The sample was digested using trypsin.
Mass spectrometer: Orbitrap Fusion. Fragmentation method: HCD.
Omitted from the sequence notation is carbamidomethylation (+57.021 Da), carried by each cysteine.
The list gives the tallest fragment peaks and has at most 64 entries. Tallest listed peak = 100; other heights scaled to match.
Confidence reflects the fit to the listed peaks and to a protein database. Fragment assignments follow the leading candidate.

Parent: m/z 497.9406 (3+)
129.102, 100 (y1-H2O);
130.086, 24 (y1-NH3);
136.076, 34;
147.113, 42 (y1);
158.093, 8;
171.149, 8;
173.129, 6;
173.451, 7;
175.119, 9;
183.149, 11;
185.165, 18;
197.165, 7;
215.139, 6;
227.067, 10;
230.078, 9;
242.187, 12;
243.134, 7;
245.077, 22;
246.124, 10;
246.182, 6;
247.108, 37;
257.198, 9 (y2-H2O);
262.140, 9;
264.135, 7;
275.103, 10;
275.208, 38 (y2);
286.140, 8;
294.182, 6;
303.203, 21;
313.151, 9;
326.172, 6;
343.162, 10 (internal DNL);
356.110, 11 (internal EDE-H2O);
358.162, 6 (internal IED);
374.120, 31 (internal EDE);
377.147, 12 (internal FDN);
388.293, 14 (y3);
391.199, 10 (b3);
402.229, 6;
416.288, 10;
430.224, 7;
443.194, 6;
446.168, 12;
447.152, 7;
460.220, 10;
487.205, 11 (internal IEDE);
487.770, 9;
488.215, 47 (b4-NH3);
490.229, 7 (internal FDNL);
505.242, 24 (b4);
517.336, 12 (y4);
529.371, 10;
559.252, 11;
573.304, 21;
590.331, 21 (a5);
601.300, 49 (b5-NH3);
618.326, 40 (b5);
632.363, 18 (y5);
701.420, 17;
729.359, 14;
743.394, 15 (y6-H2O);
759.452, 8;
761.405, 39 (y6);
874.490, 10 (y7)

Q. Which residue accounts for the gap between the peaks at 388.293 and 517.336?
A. Subtraction gives 129.043, which matches the residue mass of glutamate (E) (129.043).

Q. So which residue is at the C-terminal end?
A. Lysine, i.e. K.

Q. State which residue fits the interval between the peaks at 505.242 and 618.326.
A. A gap of 113.084 fits leucine or isoleucine (L/I), residue mass 113.084.

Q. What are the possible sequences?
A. KFDNLIEDEIKK
Certainty: almost certain

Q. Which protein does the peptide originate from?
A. Oxidoreductase, aldo/keto reductase family protein (HMPREF0397_1947, D5RFG2), residues 207 to 218.

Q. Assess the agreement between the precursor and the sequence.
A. Taking 497.9400 as the calculated m/z, the error equals +1.3 ppm.

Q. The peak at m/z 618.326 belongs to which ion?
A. Peak m/z 618.326 -> b5: the first 5 residues (KFDNL), charge 1+.

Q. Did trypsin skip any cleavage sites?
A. Yes, 2: after K1 and K11.